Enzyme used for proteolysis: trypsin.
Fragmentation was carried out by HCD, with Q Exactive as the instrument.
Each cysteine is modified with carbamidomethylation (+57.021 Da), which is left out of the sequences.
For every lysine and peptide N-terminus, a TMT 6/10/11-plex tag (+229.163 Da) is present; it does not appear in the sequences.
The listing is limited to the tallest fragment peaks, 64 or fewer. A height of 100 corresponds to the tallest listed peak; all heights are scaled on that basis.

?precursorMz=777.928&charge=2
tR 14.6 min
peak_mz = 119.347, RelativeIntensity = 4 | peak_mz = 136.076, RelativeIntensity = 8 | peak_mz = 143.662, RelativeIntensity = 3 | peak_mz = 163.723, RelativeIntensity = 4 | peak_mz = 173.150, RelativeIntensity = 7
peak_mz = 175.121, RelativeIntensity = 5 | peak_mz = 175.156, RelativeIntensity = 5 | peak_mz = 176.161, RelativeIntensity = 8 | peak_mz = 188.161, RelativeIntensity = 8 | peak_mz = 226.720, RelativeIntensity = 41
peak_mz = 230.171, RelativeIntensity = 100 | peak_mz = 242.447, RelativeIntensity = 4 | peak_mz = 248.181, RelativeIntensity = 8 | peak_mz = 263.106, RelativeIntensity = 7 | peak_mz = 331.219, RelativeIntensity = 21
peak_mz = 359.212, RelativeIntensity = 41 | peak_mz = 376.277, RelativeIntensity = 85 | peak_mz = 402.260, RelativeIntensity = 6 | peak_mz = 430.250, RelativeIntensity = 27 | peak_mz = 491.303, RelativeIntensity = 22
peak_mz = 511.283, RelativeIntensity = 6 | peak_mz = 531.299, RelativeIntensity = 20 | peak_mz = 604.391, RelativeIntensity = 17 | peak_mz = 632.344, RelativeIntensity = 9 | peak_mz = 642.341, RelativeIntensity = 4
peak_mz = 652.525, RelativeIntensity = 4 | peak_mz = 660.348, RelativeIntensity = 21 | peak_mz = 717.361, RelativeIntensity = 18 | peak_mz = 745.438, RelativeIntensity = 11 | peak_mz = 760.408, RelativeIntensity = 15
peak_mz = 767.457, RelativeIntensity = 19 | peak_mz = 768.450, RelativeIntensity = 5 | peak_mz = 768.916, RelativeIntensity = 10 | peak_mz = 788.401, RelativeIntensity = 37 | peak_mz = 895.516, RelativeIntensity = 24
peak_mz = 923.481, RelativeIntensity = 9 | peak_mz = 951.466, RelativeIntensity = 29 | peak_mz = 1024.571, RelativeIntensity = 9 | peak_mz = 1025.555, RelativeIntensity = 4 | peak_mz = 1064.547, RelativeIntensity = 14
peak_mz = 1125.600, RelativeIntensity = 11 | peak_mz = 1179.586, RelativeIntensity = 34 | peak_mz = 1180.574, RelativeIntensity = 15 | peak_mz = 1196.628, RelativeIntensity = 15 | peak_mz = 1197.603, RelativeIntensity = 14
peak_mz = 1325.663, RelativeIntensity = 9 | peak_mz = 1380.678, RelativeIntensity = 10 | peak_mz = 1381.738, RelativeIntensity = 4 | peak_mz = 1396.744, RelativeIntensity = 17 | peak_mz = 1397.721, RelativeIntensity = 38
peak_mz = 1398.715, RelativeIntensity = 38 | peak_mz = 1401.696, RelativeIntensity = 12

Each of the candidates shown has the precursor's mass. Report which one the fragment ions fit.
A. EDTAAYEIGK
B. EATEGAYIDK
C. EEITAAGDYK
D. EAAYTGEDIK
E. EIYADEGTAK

EATEGAYIDK, choice B.

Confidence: 99%
Peak annotations:
ion	m/z
Y immonium	136.076
cleaved tag	230.171
a1	331.219
b1	359.212
y1	376.277
a2	402.260
b2	430.250
y2	491.303
b3	531.299
y3	604.391
a4	632.344
b4-H2O	642.341
b4	660.348
b5	717.361
a6	760.408
y4	767.457
y4 M+1	768.450
precursor-H2O 2+	768.916
b6	788.401
y6	895.516
a7	923.481
b7	951.466
y7	1024.571
b8	1064.547
y8	1125.600
b9	1179.586
b9 M+1	1180.574
y9	1196.628